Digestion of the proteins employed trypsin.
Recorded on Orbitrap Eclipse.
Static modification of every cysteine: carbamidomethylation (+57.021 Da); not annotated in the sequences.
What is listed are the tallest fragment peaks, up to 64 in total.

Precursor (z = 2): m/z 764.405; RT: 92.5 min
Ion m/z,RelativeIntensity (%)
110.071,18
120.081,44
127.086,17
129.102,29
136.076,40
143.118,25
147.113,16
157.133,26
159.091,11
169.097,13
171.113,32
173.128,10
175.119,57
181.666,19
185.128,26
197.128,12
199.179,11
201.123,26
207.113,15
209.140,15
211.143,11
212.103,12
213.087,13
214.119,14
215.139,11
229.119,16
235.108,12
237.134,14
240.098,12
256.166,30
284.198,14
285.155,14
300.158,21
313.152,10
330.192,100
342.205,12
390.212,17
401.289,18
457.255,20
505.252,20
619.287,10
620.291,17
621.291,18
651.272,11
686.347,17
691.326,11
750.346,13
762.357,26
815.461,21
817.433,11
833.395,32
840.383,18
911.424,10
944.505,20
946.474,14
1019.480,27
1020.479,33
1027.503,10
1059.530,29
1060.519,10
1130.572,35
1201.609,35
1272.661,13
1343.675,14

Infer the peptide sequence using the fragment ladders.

With a charge of 2+, the precursor at m/z 764.405 amounts to 1526.795 Da as a neutral molecule.

Starting from water plus a proton (19.018), the y series reads from the C-terminus:
y1 175.119: +156.101 = R
y3 401.289: +226.170 = tentatively L/I + L/I
y? 815.461: +414.172 = a gap of unknown composition
y? 944.505: +129.044 = E
y? 1059.530: +115.025 = D
y? 1130.572: +71.042 = A
y? 1201.609: +71.037 = A
y? 1343.675: +142.066 = tentatively A + A
From the last y ion to the intact peptide (MH+): 184.13 = possibly A + L/I (order not shown)

b series, reading in from the N-terminus, initial value a proton (1.007):
b2 185.128: +184.121 = possibly A + L/I (order not shown)
b3 256.166: +71.038 = A

The complement of y 1201.609 lies 71.04 from b 256.166: A

Together the steps give [184.121 Da]AAAADE[414.172 Da][226.170 Da]R, with each open stretch written as its mass.

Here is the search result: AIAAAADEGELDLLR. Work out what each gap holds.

AI accounts for the 184.121 gap (calc. 184.121).
GELD accounts for the 414.172 gap (calc. 414.175).
LL accounts for the 226.170 gap (calc. 226.168).
Total: 1526.794 Da calculated, 1526.795 Da from the precursor.

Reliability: confident, 99%
Ion assignments:
157.133: a2+
175.119: y1+
185.128: b2+
214.119: internal AAA
256.166: b3+
285.155: internal AAAA
300.158: internal GEL
342.205: internal LDL
401.289: y3+
815.461: y7+
944.505: y8+
1059.530: y9+
1130.572: y10+
1201.609: y11+
1343.675: y13+